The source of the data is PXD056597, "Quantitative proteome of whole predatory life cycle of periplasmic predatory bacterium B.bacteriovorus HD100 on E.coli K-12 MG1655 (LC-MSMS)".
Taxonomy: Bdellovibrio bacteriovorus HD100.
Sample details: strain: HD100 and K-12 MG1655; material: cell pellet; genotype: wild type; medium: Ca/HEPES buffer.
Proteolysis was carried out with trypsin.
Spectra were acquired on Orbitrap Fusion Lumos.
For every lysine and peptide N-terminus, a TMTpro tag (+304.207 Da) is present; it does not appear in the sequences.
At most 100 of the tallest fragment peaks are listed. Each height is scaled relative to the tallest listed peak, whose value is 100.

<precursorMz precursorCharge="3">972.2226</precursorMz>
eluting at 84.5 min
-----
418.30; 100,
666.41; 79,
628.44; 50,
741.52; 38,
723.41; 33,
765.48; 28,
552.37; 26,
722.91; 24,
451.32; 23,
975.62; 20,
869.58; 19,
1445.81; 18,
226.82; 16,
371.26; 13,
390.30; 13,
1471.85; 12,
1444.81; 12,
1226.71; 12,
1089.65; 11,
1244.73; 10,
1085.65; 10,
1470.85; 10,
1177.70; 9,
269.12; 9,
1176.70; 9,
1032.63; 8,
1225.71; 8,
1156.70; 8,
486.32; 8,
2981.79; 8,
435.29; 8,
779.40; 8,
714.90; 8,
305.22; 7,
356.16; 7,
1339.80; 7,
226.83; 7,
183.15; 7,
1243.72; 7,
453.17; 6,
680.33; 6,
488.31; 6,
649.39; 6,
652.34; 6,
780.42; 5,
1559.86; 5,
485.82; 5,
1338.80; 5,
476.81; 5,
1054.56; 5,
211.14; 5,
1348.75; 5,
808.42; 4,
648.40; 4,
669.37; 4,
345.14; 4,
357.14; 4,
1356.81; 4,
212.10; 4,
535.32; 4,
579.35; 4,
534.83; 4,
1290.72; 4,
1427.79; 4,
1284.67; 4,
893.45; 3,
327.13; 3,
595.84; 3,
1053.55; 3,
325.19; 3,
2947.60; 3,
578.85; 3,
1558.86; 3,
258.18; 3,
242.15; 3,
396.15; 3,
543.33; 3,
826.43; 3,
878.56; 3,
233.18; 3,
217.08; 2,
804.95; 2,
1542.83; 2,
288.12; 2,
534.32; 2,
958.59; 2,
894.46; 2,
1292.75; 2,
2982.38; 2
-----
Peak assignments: internal-PL-CO = 183.15, internal-PL = 211.14, internal-NP = 212.10, internal-TD = 217.08, internal-LQ = 242.15, internal-NPG = 269.12, internal-TDA = 288.12, cleaved tag = 305.22, internal-INP = 325.19, internal-QTD-H2O = 327.13, internal-QTD = 345.14, internal-PGNS = 356.16, a1 = 390.30, b1 = 418.30, y1 = 451.32, y6++ = 488.31, y2 = 552.37, b3 = 628.44, y3-H2O = 648.40, y3-NH3 = 649.39, y3 = 666.41, y12++ = 722.91, y12++ M+1 = 723.41, b4 = 741.52, y4 = 765.48, b5 = 869.58, y5 = 878.56, y6-NH3 = 958.59, y6 = 975.62, y7 = 1032.63, b7 = 1085.65, y8 = 1089.65, b8 = 1156.70, y9 = 1176.70, y9 M+1 = 1177.70, b9-H2O = 1225.71, b9-H2O M+1 = 1226.71, b9 = 1243.72, b9 M+1 = 1244.73, b10-H2O = 1338.80, b10-H2O M+1 = 1339.80, b10 = 1356.81, y12-NH3 = 1427.79, y12 = 1444.81, y12 M+1 = 1445.81, b11 = 1470.85, b11 M+1 = 1471.85, y13 = 1558.86, y13 M+1 = 1559.86
Proposed peptides: {"IPLLQTDASINPGNSGGPLVNTK": "medium, 75%", "IPLIQTDASINPGNSGGPLVNTK": "very low, 20%"}
I/L variants: identical fragment masses.